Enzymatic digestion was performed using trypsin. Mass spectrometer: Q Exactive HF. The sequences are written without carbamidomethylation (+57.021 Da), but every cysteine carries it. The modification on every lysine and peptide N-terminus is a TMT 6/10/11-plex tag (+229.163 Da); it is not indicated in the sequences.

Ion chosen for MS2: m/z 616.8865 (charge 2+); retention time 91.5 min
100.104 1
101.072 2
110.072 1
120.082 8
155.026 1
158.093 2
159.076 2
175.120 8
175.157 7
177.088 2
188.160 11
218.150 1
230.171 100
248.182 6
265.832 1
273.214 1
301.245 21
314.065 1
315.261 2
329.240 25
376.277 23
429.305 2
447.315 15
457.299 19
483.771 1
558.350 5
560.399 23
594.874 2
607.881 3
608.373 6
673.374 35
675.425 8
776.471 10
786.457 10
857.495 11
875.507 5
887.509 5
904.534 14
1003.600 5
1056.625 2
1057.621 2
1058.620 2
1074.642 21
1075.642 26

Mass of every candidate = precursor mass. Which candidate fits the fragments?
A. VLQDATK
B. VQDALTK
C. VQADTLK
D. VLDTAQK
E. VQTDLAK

E; VQTDLAK.

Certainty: 99%
Marked peaks: immonium Q (101.072), tag ion (230.171), a1 (301.245), b1 (329.240), y1 (376.277), a2 (429.305), y2 (447.315), b2 (457.299), b3 (558.350), y3 (560.399), precursor-H2O(2+) (607.881), precursor-NH3(2+) (608.373), b4 (673.374), y4 (675.425), y5 (776.471), b5 (786.457), b6 (857.495), y6-NH3 (887.509), y6 (904.534)